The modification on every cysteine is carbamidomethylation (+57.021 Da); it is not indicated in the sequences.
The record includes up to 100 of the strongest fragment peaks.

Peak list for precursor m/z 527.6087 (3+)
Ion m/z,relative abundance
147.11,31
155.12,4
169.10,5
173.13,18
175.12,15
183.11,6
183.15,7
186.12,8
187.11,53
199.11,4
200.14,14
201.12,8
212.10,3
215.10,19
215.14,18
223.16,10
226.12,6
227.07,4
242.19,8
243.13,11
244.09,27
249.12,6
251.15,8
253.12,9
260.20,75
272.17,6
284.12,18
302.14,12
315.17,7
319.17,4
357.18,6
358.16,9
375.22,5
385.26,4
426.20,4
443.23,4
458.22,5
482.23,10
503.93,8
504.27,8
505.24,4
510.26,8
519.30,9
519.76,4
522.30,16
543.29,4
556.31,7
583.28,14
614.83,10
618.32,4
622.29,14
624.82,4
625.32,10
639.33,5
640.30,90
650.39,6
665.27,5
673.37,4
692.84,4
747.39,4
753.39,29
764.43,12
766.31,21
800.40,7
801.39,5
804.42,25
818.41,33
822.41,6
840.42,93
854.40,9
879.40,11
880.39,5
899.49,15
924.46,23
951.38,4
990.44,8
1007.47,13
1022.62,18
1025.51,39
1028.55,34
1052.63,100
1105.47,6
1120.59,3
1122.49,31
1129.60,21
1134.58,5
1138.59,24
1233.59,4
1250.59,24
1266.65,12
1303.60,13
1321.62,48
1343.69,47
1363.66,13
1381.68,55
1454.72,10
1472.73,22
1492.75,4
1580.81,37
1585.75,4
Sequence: AKDQLTCNKFDLK - very strong
Theoretical neutral mass: 1579.8028 Da; Precursor error: +0.9 ppm; Share of listed intensity explained: 31%; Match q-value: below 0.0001; From protein: Complement C3 (C3, P01024); Protein positions: 1352-1364; Observed mass: 1579.804 Da
Annotated peaks: 147.11 [y1+] | 183.11 [b2-NH3+] | 200.14 [b2+] | 242.19 [y2-H2O+] | 260.20 [y2+] | 315.17 [b3+] | 357.18 [internal DQL] | 375.22 [y3+] | 426.20 [b4-NH3+] | 443.23 [b4+] | 503.93 [y12+++] | 505.24 [internal NKFD] | 522.30 [y4+] | 556.31 [b5+] | 624.82 [y10-H2O++] | 625.32 [y10-NH3++] | 650.39 [y5+] | 764.43 [y6+] | 924.46 [y7+] | 1025.51 [y8+] | 1120.59 [y9-H2O+] | 1138.59 [y9+] | 1266.65 [y10+] | 1303.60 [b11-H2O+] | 1321.62 [b11+] | 1363.66 [y11-H2O+] | 1381.68 [y11+] | 1492.75 [y12-NH3+] | 1580.81 [parent+]

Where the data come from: Biological source: Homo sapiens. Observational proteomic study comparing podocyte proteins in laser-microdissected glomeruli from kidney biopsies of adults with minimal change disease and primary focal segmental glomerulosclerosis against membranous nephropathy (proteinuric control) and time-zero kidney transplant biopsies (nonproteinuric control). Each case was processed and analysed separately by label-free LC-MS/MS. Conditions of this sample: material: kidney glomeruli (laser-microdissected, FFPE biopsy); clinical group: membranous nephropathy. The protease used was trypsin. For these measurements the instrument was Q Exactive.